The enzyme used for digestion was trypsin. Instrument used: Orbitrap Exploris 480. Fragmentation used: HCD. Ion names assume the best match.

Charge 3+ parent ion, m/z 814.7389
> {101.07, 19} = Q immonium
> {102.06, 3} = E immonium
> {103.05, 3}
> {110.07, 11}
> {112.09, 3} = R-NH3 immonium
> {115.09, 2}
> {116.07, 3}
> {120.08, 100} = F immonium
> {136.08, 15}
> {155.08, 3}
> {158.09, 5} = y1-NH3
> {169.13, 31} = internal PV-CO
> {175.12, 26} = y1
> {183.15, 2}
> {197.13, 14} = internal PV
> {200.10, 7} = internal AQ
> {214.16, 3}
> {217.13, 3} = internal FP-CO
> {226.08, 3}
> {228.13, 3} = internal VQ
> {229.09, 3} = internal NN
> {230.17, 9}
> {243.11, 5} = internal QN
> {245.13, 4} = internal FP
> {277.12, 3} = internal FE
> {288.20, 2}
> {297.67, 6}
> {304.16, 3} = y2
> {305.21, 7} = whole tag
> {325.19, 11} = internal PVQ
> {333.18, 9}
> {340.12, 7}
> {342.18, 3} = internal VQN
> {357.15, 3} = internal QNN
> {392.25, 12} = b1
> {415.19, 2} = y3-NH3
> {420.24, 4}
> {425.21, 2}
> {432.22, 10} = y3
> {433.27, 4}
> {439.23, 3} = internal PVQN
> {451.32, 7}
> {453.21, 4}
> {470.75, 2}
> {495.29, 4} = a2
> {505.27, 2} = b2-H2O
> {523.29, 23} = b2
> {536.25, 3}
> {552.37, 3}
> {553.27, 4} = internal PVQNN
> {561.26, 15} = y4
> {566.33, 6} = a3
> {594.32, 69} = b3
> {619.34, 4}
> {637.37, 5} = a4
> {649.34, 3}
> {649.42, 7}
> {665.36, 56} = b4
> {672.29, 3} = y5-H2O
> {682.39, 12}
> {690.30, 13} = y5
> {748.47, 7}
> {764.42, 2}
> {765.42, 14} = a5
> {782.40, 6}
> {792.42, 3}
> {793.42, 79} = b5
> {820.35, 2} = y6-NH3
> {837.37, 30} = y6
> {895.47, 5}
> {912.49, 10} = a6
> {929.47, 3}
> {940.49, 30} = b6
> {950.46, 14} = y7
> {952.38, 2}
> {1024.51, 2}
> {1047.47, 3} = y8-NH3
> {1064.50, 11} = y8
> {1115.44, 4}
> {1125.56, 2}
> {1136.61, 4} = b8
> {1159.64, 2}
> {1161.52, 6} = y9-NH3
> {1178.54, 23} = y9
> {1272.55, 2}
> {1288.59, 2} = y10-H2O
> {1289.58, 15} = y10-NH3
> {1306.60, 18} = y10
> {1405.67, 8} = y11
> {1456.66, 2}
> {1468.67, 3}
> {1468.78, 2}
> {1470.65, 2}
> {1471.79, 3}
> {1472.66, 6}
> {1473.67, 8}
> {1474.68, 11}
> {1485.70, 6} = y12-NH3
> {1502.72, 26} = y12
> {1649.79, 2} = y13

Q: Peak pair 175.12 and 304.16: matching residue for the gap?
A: It works out to 129.04, which fits glutamate (E) (residue mass 129.04).

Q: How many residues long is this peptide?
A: Number of residues: 18.

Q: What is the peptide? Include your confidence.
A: (tmtpro)-SMAAQFPVQNNLFEEQER
Est. probability: 0.99

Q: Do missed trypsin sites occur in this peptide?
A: Missed cleavages: none.

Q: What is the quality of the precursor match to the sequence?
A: Calculated m/z: 814.7396; error: -0.9 ppm.

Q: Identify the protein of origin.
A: TRAF-type zinc finger domain-containing protein 1 (Trafd1, Q3UDK1), residues 203 to 220.